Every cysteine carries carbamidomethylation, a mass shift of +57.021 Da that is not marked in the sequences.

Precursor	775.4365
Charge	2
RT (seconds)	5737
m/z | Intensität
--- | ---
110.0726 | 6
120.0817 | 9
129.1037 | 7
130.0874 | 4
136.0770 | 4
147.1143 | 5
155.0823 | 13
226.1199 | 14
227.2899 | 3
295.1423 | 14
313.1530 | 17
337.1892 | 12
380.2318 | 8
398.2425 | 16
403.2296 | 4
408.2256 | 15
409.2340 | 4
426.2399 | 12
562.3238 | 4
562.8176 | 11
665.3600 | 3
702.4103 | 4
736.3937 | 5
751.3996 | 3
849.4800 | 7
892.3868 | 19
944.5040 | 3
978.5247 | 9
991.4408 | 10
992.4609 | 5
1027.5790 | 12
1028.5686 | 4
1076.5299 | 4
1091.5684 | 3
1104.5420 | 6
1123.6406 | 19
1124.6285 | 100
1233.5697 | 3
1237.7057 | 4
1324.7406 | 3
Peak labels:
129.1037  y1-H2O
130.0874  y1-NH3
147.1143  y1
155.0823  b2
226.1199  b3
295.1423  b4-H2O
313.1530  b4
398.2425  a5
408.2256  b5-H2O
426.2399  b5
562.3238  y10 2+
1123.6406  y10
Leading candidate: PGASLPPLDLQALEK as its M+1 isotope
Estimated confidence: more likely than not
Other contenders: nothing close
Precursor neutral mass: 1548.858 Da (M+1 peak)

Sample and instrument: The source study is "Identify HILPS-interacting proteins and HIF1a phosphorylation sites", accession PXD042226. organism=Homo sapiens. Sample conditions: material: RNA pull-down eluate; treatment: bait: biotinylated antisense HILPS RNA (control). The peptides result from digestion with trypsin. Peptides were fragmented with HCD and the spectra were recorded on Q Exactive.